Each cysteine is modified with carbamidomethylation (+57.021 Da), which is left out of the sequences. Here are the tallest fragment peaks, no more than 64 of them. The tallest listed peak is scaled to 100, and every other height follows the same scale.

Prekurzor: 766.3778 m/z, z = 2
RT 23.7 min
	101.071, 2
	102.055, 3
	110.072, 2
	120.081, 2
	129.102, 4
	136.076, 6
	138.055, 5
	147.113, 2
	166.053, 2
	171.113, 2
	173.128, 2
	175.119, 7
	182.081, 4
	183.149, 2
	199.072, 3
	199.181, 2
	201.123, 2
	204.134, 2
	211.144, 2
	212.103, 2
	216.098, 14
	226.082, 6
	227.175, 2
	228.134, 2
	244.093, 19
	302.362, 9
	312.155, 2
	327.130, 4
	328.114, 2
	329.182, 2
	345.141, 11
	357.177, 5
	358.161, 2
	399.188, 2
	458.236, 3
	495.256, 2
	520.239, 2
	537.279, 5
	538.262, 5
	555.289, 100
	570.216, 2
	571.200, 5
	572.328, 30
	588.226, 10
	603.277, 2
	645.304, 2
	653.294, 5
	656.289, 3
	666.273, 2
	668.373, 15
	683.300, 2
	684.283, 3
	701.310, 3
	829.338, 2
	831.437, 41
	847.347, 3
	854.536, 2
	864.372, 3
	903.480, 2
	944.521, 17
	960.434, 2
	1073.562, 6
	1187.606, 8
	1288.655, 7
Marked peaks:
175.119: y1+ +R
458.236: y4+ +PGE
555.289: y5+ +P
668.373: y6+ +I
831.437: y7+ +Y
944.521: y8+ +I
1073.562: y9+ +E
1187.606: y10+ +N
1288.655: y11+ +T
244.093: b2+ +NE
345.141: b3+ +T
588.226: b5+ +NE
701.310: b6+ +I
864.372: b7+ +Y
538.262: y5-NH3+
226.082: b2-H2O+
327.130: b3-H2O+
328.114: b3-NH3+
570.216: b5-H2O+
571.200: b5-NH3+
683.300: b6-H2O+
684.283: b6-NH3+
847.347: b7-NH3+
960.434: b8-NH3+
216.098: a2+
183.149: int(IP-CO)
211.144: int(IP)
357.177: int(NEI)
520.239: int(NEIY)
102.055: imm(E)
136.076: imm(Y)
First choice: NETNEIYIPPGER, secure
PTMs: none
Mass error: +6.3 ppm
Intensity explained: 74%
Bond coverage: 9 of 12
From protein: Energy-dependent translational throttle protein EttA (ettA, A0A378K2R6)
Precursor neutral mass: 1530.741 Da
Stretches of unproven order: N1-E2, P10-E12

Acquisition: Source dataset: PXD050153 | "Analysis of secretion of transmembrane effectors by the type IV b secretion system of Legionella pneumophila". The sample was obtained from Legionella pneumophila. Digestion enzyme: trypsin. Setup: Q Exactive, HCD.